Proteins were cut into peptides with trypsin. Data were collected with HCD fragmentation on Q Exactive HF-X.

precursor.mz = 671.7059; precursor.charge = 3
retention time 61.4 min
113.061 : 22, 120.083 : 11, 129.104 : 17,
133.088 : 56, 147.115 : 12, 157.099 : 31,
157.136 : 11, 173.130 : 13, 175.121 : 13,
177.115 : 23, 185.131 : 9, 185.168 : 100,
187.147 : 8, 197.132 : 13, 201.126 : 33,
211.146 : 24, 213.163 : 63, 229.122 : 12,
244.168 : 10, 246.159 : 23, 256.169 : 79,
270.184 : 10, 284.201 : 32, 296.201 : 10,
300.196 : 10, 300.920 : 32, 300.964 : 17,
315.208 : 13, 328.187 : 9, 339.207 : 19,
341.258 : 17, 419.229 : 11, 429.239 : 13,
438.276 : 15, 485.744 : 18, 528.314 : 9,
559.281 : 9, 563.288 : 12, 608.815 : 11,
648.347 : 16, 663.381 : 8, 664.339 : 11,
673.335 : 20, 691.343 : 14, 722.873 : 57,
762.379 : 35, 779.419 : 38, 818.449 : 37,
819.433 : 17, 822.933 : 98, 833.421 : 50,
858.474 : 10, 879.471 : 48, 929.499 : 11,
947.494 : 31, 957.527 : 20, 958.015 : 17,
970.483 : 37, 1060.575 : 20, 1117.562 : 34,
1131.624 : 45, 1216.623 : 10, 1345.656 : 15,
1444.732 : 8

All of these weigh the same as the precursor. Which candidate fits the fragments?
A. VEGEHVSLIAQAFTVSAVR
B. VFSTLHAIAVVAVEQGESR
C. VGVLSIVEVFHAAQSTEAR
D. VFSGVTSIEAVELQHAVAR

C, VGVLSIVEVFHAAQSTEAR.

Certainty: confident, 99%
Identified fragments:
| m/z | ion |
|---|---|
| 120.083 | Imm-F |
| 129.104 | a2 |
| 157.099 | b2 |
| 173.130 | internal LS-CO |
| 175.121 | y1 |
| 201.126 | internal LS |
| 229.122 | internal VE |
| 246.159 | y2 |
| 256.169 | b3 |
| 270.184 | internal GVL |
| 300.196 | internal VLS |
| 429.239 | internal SIVE |
| 438.276 | b5-H2O |
| 485.744 | y9²⁺ |
| 559.281 | y10²⁺ |
| 563.288 | y5 |
| 608.815 | y11²⁺ |
| 664.339 | y12-H2O²⁺ |
| 673.335 | y12²⁺ |
| 691.343 | y6 |
| 722.873 | y13²⁺ |
| 762.379 | y7 |
| 779.419 | y14²⁺ |
| 822.933 | y15²⁺ |
| 833.421 | y8 |
| 879.471 | y16²⁺ |
| 957.527 | y18²⁺ |
| 970.483 | y9 |
| 1117.562 | y10 |
| 1216.623 | y11 |
| 1345.656 | y12 |
| 1444.732 | y13 |
Probably co-isolated: LVALEGLAFDAPK (2+, m/z 672.39): y1 147.115, b2 213.163, y2 244.168, b3 284.201, y3 315.208, y6 648.347, y8 818.449, y9 947.494, y10 1060.575, y11 1131.624